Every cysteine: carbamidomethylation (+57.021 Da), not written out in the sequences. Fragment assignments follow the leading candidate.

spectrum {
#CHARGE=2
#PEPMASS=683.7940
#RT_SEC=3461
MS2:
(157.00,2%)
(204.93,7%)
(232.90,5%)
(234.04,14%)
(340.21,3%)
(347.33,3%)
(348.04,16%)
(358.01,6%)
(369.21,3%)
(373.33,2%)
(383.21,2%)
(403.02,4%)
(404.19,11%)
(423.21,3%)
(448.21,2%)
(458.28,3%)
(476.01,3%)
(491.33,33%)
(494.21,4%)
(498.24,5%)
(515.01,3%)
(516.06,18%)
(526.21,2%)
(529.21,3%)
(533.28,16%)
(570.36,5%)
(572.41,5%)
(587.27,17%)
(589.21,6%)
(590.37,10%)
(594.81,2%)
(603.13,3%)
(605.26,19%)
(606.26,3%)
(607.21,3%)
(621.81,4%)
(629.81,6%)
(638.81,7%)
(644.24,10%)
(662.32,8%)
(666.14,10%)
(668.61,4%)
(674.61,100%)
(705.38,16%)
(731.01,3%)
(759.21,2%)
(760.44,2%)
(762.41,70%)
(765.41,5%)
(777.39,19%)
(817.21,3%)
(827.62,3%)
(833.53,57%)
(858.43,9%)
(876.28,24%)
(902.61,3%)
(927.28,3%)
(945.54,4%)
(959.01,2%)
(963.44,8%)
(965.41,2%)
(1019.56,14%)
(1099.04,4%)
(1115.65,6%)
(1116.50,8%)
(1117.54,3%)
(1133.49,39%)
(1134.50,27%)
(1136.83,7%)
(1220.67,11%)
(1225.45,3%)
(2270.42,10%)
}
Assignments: 234.04 = y2 | 347.33 = y3 | 404.19 = y4 | 491.33 = y5 | 590.37 = y6 | 705.38 = y7 | 762.41 = y8 | 833.53 = y9 | 1019.56 = y11 | 1134.50 = y12 | 348.04 = b3 | 605.26 = b6 | 662.32 = b7 | 777.39 = b8 | 876.28 = b9 | 963.44 = b10 | 1133.49 = b12 | 1220.67 = b13 | 572.41 = y6-18 | 1116.50 = y12-18 | 516.06 = b5-18 | 587.27 = b6-18 | 644.24 = b7-18 | 759.21 = b8-18 | 858.43 = b9-18 | 674.61 = parent-18^2 | 606.26 = b6 M+1
Matches: {"TMDGEAGDVSGLSK": "secure, 99%"}
Elemental formula: C54H91N15O24S; Error: -25.4 ppm; Species: Desulfonema magnum; Measured neutral mass: 1365.573 Da; Residues whose order the peaks leave open: T1-M2, G4-E5

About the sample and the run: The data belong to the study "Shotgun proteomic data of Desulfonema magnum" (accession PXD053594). Sampled organism(s): Desulfonema magnum str. Montpellier. The sample: material: cells; medium: benzoate; extract: whole-cell lysate, in-solution tryptic digest (shotgun). Digestion enzyme: trypsin. Instrument used: Bruker Daltonics amaZon series. Expect fragment mass errors of up to 0.5 m/z.